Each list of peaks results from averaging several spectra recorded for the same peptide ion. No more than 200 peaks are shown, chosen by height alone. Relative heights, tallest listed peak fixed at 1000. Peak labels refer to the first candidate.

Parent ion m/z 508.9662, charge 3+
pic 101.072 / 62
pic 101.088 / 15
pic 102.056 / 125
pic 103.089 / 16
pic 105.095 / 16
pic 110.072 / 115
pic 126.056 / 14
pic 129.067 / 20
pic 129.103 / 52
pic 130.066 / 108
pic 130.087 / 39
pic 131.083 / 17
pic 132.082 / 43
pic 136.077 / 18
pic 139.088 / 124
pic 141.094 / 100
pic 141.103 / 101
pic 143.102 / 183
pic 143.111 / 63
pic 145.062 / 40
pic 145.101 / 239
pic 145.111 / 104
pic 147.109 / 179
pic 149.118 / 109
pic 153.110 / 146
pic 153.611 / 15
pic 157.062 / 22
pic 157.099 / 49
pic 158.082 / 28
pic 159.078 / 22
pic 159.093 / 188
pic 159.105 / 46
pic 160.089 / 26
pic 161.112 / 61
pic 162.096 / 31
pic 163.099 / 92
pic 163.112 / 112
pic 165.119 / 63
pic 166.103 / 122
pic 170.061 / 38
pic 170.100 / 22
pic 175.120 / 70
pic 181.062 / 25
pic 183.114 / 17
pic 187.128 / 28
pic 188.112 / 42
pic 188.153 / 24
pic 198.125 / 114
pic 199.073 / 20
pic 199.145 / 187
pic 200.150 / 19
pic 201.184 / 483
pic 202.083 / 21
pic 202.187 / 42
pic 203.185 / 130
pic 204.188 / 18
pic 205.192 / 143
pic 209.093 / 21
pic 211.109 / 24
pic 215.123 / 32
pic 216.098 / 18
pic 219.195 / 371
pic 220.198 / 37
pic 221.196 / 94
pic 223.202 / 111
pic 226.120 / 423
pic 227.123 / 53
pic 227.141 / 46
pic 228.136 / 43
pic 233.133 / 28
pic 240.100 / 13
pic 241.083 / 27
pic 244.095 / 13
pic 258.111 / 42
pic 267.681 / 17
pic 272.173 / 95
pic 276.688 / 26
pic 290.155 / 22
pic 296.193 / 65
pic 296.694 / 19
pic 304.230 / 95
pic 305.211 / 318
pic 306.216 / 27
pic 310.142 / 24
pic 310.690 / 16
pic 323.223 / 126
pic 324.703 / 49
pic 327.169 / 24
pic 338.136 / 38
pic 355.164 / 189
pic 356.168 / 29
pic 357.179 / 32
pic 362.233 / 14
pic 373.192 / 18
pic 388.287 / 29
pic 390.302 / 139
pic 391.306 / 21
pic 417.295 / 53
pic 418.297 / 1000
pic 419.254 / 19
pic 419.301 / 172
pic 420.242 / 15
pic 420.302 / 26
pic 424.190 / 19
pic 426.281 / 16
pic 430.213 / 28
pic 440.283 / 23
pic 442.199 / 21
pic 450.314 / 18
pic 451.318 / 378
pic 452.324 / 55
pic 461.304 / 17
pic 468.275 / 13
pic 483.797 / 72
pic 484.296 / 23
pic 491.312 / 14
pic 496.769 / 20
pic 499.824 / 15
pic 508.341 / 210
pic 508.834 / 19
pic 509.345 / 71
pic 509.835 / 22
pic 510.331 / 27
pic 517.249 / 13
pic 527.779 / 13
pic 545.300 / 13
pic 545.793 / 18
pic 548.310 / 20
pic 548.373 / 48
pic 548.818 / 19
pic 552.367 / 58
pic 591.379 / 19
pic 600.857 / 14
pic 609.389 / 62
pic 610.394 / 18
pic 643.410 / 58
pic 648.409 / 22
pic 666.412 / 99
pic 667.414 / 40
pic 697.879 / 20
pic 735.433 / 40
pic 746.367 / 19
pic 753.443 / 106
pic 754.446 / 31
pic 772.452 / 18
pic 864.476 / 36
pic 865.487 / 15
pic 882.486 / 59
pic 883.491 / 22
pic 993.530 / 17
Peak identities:
- y1+ +K[+304.2054], 451.318
- y2+ +T, 552.367
- y2++, 276.688
- y3+ +G, 609.389
- y4+ +G, 666.412
- y5+ +S, 753.443
- y6+ +E, 882.486
- b1+ +[+304.2054]-I, 418.297
- b3+ +PQ, 643.410
- b4+ +E, 772.452
- y2-H2O++, 267.681
- y3-H2O+, 591.379
- y3-H2O++, 296.193
- y4-H2O+, 648.409
- y4-H2O++, 324.703
- y5-H2O+, 735.433
- y6-H2O+, 864.476
- y7-H2O++, 496.769
- y8-H2O++, 545.300
- y8-NH3++, 545.793
- a1+, 390.302
- internal-SGG, 202.083
- internal-GGT, 216.098
- internal-PQE, 355.164
- internal-PQES, 442.199
- Q immonium, 101.072
- E immonium, 102.056
- intact tag, 305.211
- y3-H2O++ isotope, 296.694
- intact tag isotope, 306.216
- internal-PQE isotope, 356.168
- a1+ isotope, 391.306
- b1+ isotope, 419.301
- b1+ 2nd isotope, 420.302
- y1+ isotope, 452.324
- y3+ isotope, 610.394
- y4+ isotope, 667.414
- y5+ isotope, 754.446
- y6-H2O+ isotope, 865.487
- y6+ isotope, 883.491
Proposed sequence: [+304.2054]-IPQESGGTK[+304.2054] 99%
PTMs: an iTRAQ 8-plex tag on the N-terminus and an iTRAQ 8-plex tag on K9
Molecular formula: C52[13C]14H113N17[15N]2O21
Intensity explained: 34%
Protein match: DNA-directed RNA polymerase subunit beta' (rpoC, P0A8T7)
Taxon: Escherichia coli
Order not shown by the fragments: P2-Q3

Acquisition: Biological source: Escherichia coli. Fragmentation technique: HCD.